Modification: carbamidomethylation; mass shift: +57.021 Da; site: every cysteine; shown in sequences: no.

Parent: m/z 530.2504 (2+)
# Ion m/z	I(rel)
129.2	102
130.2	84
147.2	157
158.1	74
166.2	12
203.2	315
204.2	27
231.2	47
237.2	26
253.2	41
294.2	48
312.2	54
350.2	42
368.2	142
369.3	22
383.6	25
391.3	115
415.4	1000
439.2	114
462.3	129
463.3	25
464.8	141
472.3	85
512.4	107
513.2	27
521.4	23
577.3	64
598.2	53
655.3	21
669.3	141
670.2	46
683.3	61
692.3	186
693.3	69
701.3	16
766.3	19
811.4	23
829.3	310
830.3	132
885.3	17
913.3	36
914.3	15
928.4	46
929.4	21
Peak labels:
147.2	y1 +K
294.2	y2 +F
391.3	y3 +P
462.3	y4 +A
577.3	y5 +D
692.3	y6 +D
829.3	y7 +H
415.4	y7(2+)
928.4	y8 +V
464.8	y8(2+)
231.2	b2 +MV
368.2	b3 +H
598.2	b5 +DD
669.3	b6 +A
766.3	b7 +P
383.6	b7(2+)
913.3	b8 +F
129.2	y1-18
811.4	y7-18
350.2	b3-18
203.2	a2
521.4	p-18(2+)
369.3	b3+i
463.3	y4+i
670.2	b6+i
693.3	y6+i
830.3	y7+i
914.3	b8+i
929.4	y8+i
Leading candidate: MVHDDAPFK (almost certain, 99%)
Mods: none; Calculated mass: 1058.4855 Da; Precursor error: +0.7 ppm; Backbone bonds with an ion: 8 of 8; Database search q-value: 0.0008; Peptide ends: one end was not made by the enzyme; Residues the ladder does not order: none

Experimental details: The sample comes from Danio rerio. The sample: material: extracellular vesicles. The peptides result from digestion with trypsin. Instrument: LTQ Orbitrap (fragmentation by HCD). Fragment tolerance: 0.5 m/z.